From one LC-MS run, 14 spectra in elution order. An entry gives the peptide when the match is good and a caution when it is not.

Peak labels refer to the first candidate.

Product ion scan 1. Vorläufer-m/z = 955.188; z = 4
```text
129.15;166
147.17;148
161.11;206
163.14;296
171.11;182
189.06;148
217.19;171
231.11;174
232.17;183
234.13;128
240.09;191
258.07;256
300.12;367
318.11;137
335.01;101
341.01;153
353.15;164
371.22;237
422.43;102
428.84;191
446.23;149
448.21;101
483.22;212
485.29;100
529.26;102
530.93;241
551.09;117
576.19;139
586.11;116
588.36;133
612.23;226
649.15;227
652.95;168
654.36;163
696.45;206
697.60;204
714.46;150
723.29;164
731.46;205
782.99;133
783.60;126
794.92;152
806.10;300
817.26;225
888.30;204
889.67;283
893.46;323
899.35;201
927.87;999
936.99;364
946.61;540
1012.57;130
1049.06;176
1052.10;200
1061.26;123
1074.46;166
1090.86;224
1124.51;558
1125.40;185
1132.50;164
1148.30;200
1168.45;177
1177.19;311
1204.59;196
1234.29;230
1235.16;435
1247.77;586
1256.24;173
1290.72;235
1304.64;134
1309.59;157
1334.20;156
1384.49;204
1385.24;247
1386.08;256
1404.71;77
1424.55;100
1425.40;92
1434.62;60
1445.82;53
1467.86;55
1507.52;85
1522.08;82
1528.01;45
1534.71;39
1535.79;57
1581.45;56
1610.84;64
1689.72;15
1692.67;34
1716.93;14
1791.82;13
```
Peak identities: 129.15 (y1-H2O+), 147.17 (y1+), 161.11 (a2+), 171.11 (b2-H2O+), 189.06 (b2+), 300.12 (b3-H2O+), 318.11 (b3+), 446.23 (b4+), 529.26 (b5-H2O+), 893.46 (b17++), 899.35 (b26+++), 927.87 (b18-H2O++), 936.99 (b18++), 1090.86 (b21++), 1177.19 (y22++), 1309.59 (y12+), 1385.24 (y26++), 1424.55 (y13+), 1425.40 (y13+ isotope), 1434.62 (y27++), 1534.71 (b15-NH3+)
Candidates:
- STEQTTTNSVTSLNSPHSGLHTIN[Deamidated]GEGMEESQSPMK [uncertain]
- STEQTTTNSVTSLNSPHSGLHTINGEGMEESQSPMK at M+1 [outside chance]
A deamidated peptide is hard to tell from a heavier isotope of the unmodified one.
Observed mass: 3816.723 Da

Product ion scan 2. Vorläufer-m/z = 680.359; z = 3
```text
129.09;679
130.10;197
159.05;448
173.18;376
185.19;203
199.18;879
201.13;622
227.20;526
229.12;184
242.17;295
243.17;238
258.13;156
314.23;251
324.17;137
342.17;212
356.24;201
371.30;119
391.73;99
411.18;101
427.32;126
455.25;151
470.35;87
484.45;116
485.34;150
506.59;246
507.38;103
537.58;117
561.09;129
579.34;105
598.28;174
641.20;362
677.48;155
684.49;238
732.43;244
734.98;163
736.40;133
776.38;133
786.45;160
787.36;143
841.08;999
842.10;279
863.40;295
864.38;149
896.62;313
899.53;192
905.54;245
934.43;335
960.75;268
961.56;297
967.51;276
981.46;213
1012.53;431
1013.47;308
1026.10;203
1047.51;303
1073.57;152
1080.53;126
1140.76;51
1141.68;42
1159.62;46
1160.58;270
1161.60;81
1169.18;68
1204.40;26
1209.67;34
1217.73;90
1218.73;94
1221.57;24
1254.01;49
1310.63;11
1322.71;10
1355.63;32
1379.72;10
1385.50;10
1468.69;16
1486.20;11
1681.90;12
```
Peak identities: nothing assigned
Candidates: unknown
Observed mass: 2038.055 Da

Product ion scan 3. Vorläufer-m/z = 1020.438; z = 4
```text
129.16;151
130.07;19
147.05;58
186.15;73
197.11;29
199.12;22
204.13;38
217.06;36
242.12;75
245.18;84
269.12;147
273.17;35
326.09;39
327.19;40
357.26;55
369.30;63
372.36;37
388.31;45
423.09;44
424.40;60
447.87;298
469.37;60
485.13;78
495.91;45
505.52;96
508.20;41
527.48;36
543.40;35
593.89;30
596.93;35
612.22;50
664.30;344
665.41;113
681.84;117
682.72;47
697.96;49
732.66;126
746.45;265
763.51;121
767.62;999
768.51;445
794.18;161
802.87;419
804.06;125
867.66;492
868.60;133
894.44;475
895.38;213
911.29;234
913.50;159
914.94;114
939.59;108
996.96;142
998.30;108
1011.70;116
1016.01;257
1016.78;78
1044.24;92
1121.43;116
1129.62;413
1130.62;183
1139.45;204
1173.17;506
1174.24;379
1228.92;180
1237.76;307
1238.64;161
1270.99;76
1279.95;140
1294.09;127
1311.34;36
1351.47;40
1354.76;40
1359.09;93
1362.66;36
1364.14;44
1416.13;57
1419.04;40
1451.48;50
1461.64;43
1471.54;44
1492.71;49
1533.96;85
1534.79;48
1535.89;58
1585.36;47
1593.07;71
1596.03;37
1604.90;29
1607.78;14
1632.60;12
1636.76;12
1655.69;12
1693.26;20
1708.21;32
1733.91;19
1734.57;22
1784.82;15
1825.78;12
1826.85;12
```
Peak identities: 242.12 (b2+), 269.12 (y2+), 357.26 (b3+), 447.87 (y8++), 505.52 (y9++), 527.48 (b5+), 612.22 (y5+), 664.30 (b6+), 665.41 (b6+ isotope), 681.84 (b12++), 746.45 (b13++), 802.87 (b14++), 867.66 (b15++), 894.44 (y8+), 895.38 (y8+ isotope), 911.29 (b16++), 914.94 (y16++), 939.59 (b17++), 996.96 (b18++), 1016.01 (p-H2O++++), 1121.43 (y10-NH3+), 1129.62 (y20++), 1173.17 (y21++), 1228.92 (y22-NH3++ or y22-H2O++), 1237.76 (y22++), 1294.09 (y23++), 1354.76 (y12+), 1416.13 (y25++), 1461.64 (b26-H2O++), 1471.54 (y26-H2O++), 1604.90 (b14+)
Candidates:
- LKDLGHPVEEEDELESGDQEDEDDESEDPGKDLDHI at M+1 [favoured]
- LKDLGHPVEEEDELESGDQ[Deamidated]EDEDDESEDPGKDLDHI [outside chance]
A deamidated peptide is hard to tell from a heavier isotope of the unmodified one.
Observed mass: 4077.723 Da (M+1 peak)

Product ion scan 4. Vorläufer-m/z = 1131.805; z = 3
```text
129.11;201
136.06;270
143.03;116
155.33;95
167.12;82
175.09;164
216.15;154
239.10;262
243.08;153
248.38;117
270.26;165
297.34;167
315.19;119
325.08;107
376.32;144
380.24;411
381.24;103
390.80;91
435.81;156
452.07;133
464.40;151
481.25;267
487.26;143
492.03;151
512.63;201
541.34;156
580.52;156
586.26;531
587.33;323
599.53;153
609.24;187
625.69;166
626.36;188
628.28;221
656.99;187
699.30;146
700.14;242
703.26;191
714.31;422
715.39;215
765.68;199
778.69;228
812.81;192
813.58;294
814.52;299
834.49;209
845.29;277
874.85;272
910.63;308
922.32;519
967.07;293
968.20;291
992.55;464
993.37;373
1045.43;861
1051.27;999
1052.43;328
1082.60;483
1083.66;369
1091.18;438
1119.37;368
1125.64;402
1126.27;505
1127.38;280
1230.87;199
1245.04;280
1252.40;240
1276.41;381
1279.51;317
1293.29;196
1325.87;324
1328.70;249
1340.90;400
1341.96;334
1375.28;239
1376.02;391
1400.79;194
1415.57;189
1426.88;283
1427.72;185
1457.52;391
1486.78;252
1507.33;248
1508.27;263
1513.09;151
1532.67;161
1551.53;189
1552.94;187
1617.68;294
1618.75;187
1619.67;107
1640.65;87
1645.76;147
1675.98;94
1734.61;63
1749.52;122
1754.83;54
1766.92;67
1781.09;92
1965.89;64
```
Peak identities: nothing assigned
Candidates: unassigned
Observed mass: 3392.393 Da

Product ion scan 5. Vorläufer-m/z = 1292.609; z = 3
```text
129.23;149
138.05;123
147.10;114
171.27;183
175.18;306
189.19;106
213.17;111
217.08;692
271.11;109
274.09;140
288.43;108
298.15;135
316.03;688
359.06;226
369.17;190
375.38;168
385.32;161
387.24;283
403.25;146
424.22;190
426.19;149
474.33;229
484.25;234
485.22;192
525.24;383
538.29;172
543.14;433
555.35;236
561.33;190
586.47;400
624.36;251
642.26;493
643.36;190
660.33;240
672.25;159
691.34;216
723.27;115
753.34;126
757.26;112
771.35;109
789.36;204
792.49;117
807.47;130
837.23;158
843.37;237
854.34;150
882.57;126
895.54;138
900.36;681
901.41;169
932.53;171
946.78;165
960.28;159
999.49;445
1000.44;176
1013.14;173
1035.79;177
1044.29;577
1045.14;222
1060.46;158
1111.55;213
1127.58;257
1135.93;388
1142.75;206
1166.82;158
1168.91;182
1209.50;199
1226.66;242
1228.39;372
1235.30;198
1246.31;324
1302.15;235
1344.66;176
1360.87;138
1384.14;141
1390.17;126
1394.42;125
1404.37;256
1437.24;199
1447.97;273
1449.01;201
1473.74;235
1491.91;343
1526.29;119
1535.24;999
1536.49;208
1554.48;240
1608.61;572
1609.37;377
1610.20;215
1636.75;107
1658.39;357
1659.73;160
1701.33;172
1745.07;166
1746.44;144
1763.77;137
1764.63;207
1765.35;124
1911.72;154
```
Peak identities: 175.18 (y1+), 189.19 (a2+), 217.08 (b2+), 274.09 (y2+), 298.15 (b3-H2O+), 316.03 (b3+), 369.17 (b4-H2O+), 375.38 (y3+), 387.24 (b4+), 474.33 (b5+), 538.29 (y4+), 561.33 (b6+), 642.26 (b7-H2O+), 643.36 (b7-H2O+ isotope), 660.33 (b7+), 789.36 (b8-H2O+), 807.47 (b8+), 843.37 (y7+), 900.36 (y8+), 901.41 (y8+ isotope), 999.49 (y9+), 1000.44 (y9+ isotope), 1060.46 (y20++), 1127.58 (y10+), 1228.39 (y11+), 1246.31 (y24++), 1360.87 (y26++), 1404.37 (y27++), 1447.97 (y28++), 1608.61 (y31++), 1701.33 (y33++), 1745.07 (y34++)
Candidates:
- SEVASSVFSSSSTQGVTNHAPLSGESLTQVGSDCYTVR at M+1 [uncertain]
- SEVASSVFSSSSTQGVTN[+0.9840]HAPLSGESLTQVGSDCYTVR [outside chance]
- SEVASSVFSSSSTQ[+0.9840]GVTNHAPLSGESLTQVGSDCYTVR [outside chance]
A deamidated peptide is hard to tell from a heavier isotope of the unmodified one.
Observed mass: 3874.805 Da (M+1 peak)

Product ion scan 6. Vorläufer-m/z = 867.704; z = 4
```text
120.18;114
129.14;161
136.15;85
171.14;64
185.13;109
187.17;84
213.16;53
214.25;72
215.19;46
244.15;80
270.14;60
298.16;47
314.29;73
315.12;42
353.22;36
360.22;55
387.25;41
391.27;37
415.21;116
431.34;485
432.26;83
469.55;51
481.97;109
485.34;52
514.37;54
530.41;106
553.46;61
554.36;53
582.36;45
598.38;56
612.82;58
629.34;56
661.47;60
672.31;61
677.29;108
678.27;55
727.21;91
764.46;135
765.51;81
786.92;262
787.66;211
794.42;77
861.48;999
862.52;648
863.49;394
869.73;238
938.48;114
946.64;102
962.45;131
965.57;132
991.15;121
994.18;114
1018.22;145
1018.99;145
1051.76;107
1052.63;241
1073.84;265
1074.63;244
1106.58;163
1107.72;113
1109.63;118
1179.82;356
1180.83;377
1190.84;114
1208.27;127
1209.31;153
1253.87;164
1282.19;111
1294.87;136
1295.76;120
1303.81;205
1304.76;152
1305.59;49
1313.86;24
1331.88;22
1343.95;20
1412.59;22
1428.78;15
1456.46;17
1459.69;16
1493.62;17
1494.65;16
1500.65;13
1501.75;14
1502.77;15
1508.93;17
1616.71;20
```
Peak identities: 120.18 (Imm-F), 187.17 (b2+), 214.25 (y2-H2O+), 298.16 (b3-NH3+), 431.34 (y8++), 481.97 (y9++), 485.34 (a5+), 530.41 (y5+), 598.38 (a6+), 612.82 (y11++), 661.47 (y12++), 677.29 (y6+), 678.27 (y6+ isotope), 764.46 (y7+), 765.51 (y7+ isotope), 861.48 (y8+), 862.52 (y8+ isotope), 938.48 (y18-H2O++), 962.45 (y9+), 994.18 (b18++), 1018.22 (y28+++), 1109.63 (y10+), 1179.82 (b22++), 1253.87 (b23++), 1303.81 (y12-H2O+ or b24++)
Candidates:
- AN[+0.9840]KTPLRPLDPTRLQGINCGPDFTPSFANLGR [outside chance]
- ANKTPLRPLDPTRLQGINCGPDFTPSFANLGR at M+1 [outside chance]
Observed mass: 3466.787 Da

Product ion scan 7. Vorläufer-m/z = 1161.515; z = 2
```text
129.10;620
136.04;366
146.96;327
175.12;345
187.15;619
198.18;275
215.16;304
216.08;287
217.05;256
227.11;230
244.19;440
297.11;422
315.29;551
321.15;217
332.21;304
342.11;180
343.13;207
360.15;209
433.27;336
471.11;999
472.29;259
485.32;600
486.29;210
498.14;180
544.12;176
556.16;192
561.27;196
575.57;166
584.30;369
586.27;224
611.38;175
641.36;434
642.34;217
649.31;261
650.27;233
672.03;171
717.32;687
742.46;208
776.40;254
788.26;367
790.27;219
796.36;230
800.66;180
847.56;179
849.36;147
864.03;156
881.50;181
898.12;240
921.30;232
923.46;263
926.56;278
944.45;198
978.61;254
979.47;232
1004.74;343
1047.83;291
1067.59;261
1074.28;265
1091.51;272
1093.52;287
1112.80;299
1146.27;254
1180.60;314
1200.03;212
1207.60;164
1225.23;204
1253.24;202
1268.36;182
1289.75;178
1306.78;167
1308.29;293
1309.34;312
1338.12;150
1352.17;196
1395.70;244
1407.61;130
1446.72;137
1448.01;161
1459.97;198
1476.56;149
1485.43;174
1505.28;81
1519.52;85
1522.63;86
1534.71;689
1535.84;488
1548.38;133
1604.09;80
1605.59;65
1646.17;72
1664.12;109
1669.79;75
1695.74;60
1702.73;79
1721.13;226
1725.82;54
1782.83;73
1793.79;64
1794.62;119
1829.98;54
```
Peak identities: 129.10 (y1-H2O+), 146.96 (y1+), 227.11 (b2+), 244.19 (y2+), 297.11 (y3-H2O+), 315.29 (y3+), 471.11 (b4-H2O+), 472.29 (b4-H2O+ isotope), 584.30 (b5-H2O+), 641.36 (b6-H2O+), 642.34 (b6-H2O+ isotope), 717.32 (y7+), 788.26 (b7+), 921.30 (y9+), 978.61 (y10+), 1093.52 (y11+), 1180.60 (y12+), 1534.71 (y15+), 1535.84 (y15+ isotope), 1605.59 (b15+)
Candidates:
- EPFDLGEPEQSN[+0.9840]GGFPCTTAPK [probable]
Observed mass: 2321.015 Da

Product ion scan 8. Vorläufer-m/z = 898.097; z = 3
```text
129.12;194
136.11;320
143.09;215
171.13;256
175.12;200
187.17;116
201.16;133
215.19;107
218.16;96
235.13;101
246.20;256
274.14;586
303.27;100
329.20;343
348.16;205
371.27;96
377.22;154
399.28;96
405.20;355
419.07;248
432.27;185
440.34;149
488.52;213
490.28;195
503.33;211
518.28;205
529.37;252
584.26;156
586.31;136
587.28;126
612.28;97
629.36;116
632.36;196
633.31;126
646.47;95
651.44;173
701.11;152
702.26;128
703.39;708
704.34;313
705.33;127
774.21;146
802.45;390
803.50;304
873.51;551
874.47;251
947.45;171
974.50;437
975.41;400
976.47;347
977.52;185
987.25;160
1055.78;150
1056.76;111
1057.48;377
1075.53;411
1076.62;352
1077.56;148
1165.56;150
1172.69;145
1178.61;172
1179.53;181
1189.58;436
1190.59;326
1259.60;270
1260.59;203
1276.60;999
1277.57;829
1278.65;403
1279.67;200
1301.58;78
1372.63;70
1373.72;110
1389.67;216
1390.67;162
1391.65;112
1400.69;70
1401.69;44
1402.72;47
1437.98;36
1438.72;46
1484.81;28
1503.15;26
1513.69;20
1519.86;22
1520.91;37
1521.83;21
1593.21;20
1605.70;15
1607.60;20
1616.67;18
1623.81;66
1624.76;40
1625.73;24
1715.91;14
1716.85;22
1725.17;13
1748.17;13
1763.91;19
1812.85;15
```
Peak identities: 136.11 (Imm-Y), 175.12 (y1+), 201.16 (b2+), 646.47 (y11++), 651.44 (b11++), 701.11 (b12++), 947.45 (b8+), 987.25 (y17++), 1055.78 (y18++), 1075.53 (y9+), 1076.62 (y9+ isotope), 1178.61 (y10+), 1301.58 (b11+), 1373.72 (y12-NH3+), 1400.69 (b12+), 1401.69 (b12+ isotope), 1513.69 (b13+), 1616.67 (b14+), 1715.91 (b15+)
Candidates:
- ISMFCHVEPEQVICVHDVSSIYR at M+1 [probable]
Observed mass: 2691.269 Da (M+1 peak)

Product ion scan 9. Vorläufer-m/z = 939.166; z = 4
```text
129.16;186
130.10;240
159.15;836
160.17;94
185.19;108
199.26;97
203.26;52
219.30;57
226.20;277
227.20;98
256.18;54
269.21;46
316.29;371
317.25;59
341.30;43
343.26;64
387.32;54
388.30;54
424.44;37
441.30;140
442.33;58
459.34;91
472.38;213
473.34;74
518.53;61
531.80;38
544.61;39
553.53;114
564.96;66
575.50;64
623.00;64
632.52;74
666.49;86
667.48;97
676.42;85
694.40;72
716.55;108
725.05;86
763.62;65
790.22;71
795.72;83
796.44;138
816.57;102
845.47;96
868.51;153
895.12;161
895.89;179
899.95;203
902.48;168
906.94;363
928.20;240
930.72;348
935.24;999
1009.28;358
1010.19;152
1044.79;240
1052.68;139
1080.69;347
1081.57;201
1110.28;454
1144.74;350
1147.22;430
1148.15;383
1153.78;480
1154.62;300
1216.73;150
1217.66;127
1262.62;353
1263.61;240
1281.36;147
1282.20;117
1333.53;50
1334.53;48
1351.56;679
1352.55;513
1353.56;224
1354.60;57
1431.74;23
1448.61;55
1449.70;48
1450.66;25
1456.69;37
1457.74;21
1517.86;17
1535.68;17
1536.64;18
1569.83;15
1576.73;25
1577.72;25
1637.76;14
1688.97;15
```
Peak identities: nothing assigned
Candidates: no confident match
Observed mass: 3752.635 Da

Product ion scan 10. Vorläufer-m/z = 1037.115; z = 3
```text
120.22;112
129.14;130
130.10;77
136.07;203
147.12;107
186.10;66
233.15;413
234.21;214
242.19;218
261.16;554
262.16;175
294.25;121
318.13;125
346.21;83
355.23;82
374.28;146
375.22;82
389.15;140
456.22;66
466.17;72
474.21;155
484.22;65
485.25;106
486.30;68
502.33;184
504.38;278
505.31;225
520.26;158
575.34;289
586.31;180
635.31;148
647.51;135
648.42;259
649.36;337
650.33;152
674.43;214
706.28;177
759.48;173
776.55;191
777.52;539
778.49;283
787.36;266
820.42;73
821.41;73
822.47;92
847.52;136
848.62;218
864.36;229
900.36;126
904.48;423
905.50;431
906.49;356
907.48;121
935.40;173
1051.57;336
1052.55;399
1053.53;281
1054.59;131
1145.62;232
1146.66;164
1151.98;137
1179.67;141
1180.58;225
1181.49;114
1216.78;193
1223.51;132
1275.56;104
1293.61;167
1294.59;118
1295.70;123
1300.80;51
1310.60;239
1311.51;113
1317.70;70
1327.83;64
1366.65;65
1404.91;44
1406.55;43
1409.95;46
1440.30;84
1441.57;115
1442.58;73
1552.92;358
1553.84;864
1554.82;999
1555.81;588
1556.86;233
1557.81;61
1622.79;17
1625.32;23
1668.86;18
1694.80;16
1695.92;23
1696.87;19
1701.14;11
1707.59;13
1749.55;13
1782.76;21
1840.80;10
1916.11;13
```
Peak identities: 120.22 (Imm-F), 129.14 (y1-H2O+), 147.12 (y1+), 242.19 (b3-H2O+), 318.13 (y6++), 389.15 (b4+), 484.22 (b5-H2O+), 502.33 (b5+), 520.26 (y5+), 635.31 (y6+), 649.36 (b6+), 650.33 (b6+ isotope), 706.28 (y7+), 759.48 (y8-H2O+), 777.52 (y8+), 820.42 (b8-NH3+), 847.52 (y9-NH3+), 864.36 (y9+), 900.36 (y18++ or b17++), 935.40 (y10+), 1223.51 (y13+), 1293.61 (b13-H2O+ or y14-NH3+), 1295.70 (b26++ or y26-H2O++), 1310.60 (y14+), 1441.57 (y15+), 1442.58 (y15+ isotope), 1554.82 (y16+), 1668.86 (b16+), 1782.76 (b17-NH3+)
Candidates:
- GSDELFSTCVTNGPFIMSSNSASAAN[+0.9840]GNDSK [probable]
Observed mass: 3108.323 Da

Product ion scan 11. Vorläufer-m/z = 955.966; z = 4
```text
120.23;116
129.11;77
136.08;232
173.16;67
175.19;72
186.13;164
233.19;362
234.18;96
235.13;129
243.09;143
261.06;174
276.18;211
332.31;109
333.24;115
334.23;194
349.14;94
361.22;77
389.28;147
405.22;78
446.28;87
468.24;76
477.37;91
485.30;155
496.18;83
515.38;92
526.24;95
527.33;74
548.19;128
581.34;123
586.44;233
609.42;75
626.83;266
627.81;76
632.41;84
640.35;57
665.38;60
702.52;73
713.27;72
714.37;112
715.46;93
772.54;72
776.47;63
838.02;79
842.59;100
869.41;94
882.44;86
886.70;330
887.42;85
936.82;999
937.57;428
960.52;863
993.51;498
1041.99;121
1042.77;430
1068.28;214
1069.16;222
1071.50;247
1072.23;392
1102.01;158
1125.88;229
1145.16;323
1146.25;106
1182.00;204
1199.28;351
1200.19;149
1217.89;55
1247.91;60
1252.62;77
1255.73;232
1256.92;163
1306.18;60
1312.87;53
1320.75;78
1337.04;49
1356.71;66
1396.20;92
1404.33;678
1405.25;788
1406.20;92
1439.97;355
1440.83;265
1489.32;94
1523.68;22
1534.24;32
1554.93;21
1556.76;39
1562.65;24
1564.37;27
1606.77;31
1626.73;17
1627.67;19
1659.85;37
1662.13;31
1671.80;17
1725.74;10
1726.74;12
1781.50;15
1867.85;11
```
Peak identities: 120.23 (Imm-F), 136.08 (Imm-Y), 175.19 (y1+), 233.19 (a2+), 243.09 (b2-H2O+ or y4++), 261.06 (b2+), 361.22 (a3+), 389.28 (b3+), 446.28 (b4+), 468.24 (y4-NH3+), 477.37 (y10++), 485.30 (y4+), 581.34 (a5+), 609.42 (b5+), 626.83 (y13++), 640.35 (y6-NH3+), 838.02 (y24+++), 882.44 (y9+), 936.82 (y27+++), 960.52 (y28+++), 993.51 (y29+++), 1042.77 (y30+++), 1068.28 (y21++), 1125.88 (y22++ or y32+++), 1145.16 (y33+++), 1199.28 (y23++), 1252.62 (y13+), 1312.87 (y25++), 1404.33 (y27++), 1439.97 (y28++), 1606.77 (y31++), 1659.85 (b32-H2O++)
Candidates:
- IFQGYSFVAPSILFDHNN[Deamidated]AVMTDGLEAPGAGDRPGR [uncertain]
- IFQGYSFVAPSILFDHN[Deamidated]NAVMTDGLEAPGAGDRPGR [uncertain]
Too few site-determining ions to place the modification firmly.
Observed mass: 3819.835 Da

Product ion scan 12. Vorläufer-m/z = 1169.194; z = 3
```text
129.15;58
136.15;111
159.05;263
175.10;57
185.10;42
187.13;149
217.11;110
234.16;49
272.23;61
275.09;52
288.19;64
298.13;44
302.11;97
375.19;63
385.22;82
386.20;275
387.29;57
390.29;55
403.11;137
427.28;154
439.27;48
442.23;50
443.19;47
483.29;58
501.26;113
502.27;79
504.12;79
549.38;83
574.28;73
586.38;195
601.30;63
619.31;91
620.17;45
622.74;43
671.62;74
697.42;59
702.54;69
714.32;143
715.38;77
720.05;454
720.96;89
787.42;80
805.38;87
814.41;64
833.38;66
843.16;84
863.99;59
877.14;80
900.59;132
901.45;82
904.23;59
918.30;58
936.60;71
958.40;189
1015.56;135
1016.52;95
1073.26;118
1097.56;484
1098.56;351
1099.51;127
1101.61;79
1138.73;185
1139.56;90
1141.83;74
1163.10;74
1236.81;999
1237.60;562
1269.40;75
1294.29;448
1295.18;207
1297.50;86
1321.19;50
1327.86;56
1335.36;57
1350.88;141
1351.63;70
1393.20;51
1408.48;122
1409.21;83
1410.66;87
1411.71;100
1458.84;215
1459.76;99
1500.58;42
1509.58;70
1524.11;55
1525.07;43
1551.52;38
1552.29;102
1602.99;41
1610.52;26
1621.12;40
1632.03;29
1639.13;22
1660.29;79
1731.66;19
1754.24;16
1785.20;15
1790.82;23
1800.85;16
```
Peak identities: nothing assigned
Candidates: no confident match
Observed mass: 3504.560 Da

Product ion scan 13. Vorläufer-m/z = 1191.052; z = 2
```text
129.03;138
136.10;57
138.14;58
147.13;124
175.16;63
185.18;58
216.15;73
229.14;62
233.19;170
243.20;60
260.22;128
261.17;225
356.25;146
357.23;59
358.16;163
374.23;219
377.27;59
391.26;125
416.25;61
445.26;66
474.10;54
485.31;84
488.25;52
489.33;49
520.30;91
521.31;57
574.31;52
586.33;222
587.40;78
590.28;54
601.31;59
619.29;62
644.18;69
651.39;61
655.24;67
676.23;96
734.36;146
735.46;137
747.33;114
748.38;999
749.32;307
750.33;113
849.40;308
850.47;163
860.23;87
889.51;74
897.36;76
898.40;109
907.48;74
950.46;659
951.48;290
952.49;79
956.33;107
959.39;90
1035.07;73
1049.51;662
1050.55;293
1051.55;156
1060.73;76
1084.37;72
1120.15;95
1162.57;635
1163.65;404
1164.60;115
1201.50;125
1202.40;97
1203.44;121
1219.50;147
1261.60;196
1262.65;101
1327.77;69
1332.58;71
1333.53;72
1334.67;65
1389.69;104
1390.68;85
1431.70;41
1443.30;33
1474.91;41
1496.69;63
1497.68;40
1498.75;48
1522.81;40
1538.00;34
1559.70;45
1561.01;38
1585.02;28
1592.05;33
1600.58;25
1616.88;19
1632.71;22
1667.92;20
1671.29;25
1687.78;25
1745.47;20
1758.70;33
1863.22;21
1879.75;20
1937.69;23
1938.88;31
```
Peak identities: 129.03 (y1-H2O+), 147.13 (y1+), 243.20 (y2-NH3+), 260.22 (y2+), 374.23 (y3-NH3+), 391.26 (y3+), 520.30 (y4+), 651.39 (y5+), 747.33 (y13++), 748.38 (y6+), 849.40 (y7+), 850.47 (y7+ isotope), 950.46 (y8+), 951.48 (y8+ isotope), 1049.51 (y9+), 1050.55 (y9+ isotope), 1162.57 (y10+), 1163.65 (y10+ isotope), 1201.50 (b13-H2O+), 1202.40 (b13-H2O+ isotope), 1219.50 (b13+), 1261.60 (y11+), 1262.65 (y11+ isotope), 1332.58 (b14+), 1333.53 (b14+ isotope), 1389.69 (y12+), 1390.68 (y12+ isotope), 1431.70 (b15+), 1632.71 (y15+)
Candidates:
- EM[+15.9949]LAGCGAGT[-18.0106]CQVIVTTPMEMLK [outside chance]
- E[-18.0106]M[+15.9949]LAGCGAGTCQVIVTTPMEMLK [outside chance]
Too few site-determining ions to place the modification firmly.
Observed mass: 2380.089 Da

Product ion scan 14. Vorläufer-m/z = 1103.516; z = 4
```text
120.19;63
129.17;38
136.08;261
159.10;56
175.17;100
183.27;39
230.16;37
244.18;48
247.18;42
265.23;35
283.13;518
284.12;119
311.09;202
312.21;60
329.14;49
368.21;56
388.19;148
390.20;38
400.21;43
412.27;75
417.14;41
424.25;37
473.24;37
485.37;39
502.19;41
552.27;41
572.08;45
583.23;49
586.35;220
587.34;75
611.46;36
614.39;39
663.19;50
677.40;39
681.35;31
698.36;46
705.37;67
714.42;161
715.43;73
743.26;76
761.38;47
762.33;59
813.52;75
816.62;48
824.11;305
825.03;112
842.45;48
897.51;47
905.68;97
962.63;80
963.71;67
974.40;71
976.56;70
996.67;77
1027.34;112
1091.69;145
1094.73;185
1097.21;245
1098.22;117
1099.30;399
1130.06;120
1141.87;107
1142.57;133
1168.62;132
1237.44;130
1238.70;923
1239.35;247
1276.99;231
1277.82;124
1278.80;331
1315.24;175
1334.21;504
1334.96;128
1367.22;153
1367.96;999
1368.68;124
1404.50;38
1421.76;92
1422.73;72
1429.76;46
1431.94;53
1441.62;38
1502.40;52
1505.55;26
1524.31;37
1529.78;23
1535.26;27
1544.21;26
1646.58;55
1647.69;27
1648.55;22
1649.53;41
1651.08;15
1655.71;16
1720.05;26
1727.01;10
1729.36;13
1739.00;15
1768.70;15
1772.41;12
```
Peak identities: 136.08 (Imm-Y), 159.10 (Imm-W), 175.17 (y1+), 283.13 (a2+), 311.09 (b2+), 400.21 (y3-NH3+), 412.27 (b3+), 417.14 (y3+), 583.23 (b5+), 614.39 (y5-NH3+), 698.36 (b6+), 824.11 (y15++), 905.68 (y16++), 962.63 (y17++), 1097.21 (y27+++), 1130.06 (y28+++), 1141.87 (y20++), 1168.62 (y29+++), 1238.70 (y31+++), 1276.99 (y32+++), 1334.96 (y23++), 1421.76 (y13+), 1422.73 (y13+ isotope)
Candidates:
- FYTGNDPLDVWDRYISWTEQNYPQGGKESNMSTLLER at M+1 [uncertain]
- FYTGNDPLDVWDRYISWTEQN[Deamidated]YPQGGKESNMSTLLER [outside chance]
- FYTGNDPLDVWDRYISWTEQ[Deamidated]NYPQGGKESNMSTLLER [outside chance]
Observed mass: 4410.035 Da (M+1 peak)

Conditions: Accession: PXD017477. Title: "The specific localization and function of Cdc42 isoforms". The sample analysed here came from Homo sapiens. GFP-Trap pull-down from transfected HEK cell lysates, on-bead trypsin/LysC digestion, C18 StageTip desalting; nanoLC C18 50 cm, 100 min gradient, Orbitrap Fusion with HCD and ion-trap MS/MS; Sequest HT/Proteome Discoverer search results (.msf). Cleavage enzyme: trypsin. Fragment spectra were generated by HCD and measured on Orbitrap Fusion. Fragment tolerance: 0.5 m/z.